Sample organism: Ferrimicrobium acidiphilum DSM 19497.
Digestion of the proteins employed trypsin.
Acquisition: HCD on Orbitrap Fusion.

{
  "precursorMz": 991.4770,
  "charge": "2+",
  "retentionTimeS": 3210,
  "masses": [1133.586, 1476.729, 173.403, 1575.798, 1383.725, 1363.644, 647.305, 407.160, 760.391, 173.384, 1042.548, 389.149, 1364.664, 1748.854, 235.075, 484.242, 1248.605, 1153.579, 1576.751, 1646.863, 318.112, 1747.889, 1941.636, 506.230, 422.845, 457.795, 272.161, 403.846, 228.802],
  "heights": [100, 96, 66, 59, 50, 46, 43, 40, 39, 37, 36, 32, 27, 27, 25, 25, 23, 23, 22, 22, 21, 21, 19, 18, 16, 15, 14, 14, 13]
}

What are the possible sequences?
SM[Oxidation]TAVLDDPYILYYSSK
Match confidence: confident

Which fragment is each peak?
{"y9": 1133.586, "y12": 1476.729, "y13": 1575.798, "y11": 1363.644, "y5": 647.305, "b4": 407.160, "y6": 760.391, "b4-H2O": 389.149, "b2": 235.075, "y4": 484.242, "y10": 1248.605, "b3-H2O": 318.112, "y15": 1747.889, "b5": 506.230, "TAV internal": 272.161}

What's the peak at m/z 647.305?
Peak at m/z 647.305, assigned y5: the last 5 residues (YYSSK), charge 1+.

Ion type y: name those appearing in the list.
y4, y5, y6, y9, y10, y11, y12, y13 and y15.

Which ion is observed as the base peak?
For m/z 1133.586, the assignment is y9: the last 9 residues (PYILYYSSK), charge 1+.

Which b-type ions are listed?
b2, b4 and b5.